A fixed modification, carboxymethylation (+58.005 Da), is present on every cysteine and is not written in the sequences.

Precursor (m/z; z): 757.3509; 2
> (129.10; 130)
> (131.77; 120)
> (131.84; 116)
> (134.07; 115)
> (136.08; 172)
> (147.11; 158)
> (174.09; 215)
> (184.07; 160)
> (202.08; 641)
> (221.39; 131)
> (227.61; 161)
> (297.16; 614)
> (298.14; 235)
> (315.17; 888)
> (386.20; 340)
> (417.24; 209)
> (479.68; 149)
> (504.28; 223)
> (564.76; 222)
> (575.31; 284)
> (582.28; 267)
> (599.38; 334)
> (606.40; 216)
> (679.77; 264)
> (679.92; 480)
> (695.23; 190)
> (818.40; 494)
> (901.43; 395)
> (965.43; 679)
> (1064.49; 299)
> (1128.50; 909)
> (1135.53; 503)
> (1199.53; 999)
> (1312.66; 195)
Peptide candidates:
1) NSIAYM(+15.99)DQASGNVK	confident, 99%
Mods: oxidation on M6; Theoretical neutral mass: 1512.6879 Da; Precursor mass error: -0.4 ppm; Intensity explained: 76%; Source protein: Collagen alpha-1(III) chain (COL3A1, P02461); Position in protein: 1374-1387; Species: Homo sapiens
Ions assigned:
- y11, 1199.53
- y10, 1128.50
- b3, 315.17
- y9, 965.43
- b2, 202.08
- b3-H2O, 297.16
- y11-CH4SO, 1135.53
- y8, 818.40
- y9-CH4SO, 901.43
- b4, 386.20
- y10-CH4SO, 1064.49
- y6, 575.31
- b3-NH3, 298.14
- y5, 504.28
- y10++, 564.76
- a2, 174.09
- y4, 417.24
- immonium Y, 136.08
- b2-H2O, 184.07
- y1, 147.11
- y1-H2O, 129.10

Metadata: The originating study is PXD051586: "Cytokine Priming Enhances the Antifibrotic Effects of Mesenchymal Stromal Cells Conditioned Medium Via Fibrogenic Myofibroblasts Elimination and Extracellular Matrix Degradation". The origin of the sample is Homo sapiens. The study tests whether conditioned medium from human adipose-derived mesenchymal stromal cells promotes fibrosis resolution in vitro, and whether cytokine priming of the cells enhances this effect. The secreted proteome of resting and cytokine-primed stromal cell conditioned medium from four donors was profiled by label-free LC-MS/MS. Sample details: strain: adipose-derived mesenchymal stromal cells; material: conditioned medium; treatment: none (resting); extract: proteins retained on 3 kDa filter. Proteolysis was carried out with trypsin. For these measurements the instrument was Orbitrap Fusion.